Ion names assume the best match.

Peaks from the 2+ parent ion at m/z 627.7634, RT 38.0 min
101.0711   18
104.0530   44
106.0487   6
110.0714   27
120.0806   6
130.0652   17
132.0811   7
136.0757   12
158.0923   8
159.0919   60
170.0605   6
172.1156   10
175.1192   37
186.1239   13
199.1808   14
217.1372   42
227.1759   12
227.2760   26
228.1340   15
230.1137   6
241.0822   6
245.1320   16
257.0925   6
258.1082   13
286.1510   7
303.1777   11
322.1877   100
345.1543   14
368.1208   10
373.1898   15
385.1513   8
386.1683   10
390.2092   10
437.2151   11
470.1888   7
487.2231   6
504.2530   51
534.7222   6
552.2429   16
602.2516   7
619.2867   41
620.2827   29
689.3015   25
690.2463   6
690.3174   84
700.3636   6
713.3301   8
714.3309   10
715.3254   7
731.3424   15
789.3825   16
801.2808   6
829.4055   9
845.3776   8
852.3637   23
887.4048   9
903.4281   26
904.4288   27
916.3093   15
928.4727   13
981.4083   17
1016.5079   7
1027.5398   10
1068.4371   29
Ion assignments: 175.1192 -> y1 +R | 322.1877 -> y2 +F | 437.2151 -> y3 +D | 552.2429 -> y4 +D | 689.3015 -> y5 +H | 345.1543 -> y5++ | 852.3637 -> y6 +Y | 981.4083 -> y7 +E | 1068.4371 -> y8 +S | 534.7222 -> y8++ | 158.0923 -> y1-NH3 | 385.1513 -> b3-H2O | 368.1208 -> int HDD | 110.0714 -> H immonium | 120.0806 -> F immonium | 136.0757 -> Y immonium | 159.0919 -> W immonium
Sequence: WSEYHDDFR
Assignment confidence: confident
Calculated monoisotopic mass: 1253.5102 Da; Bonds covered: 8 of 8; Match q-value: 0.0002; Specificity: one end was not made by the enzyme

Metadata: The digesting enzyme was trypsin. MS2 fragmentation method: HCD.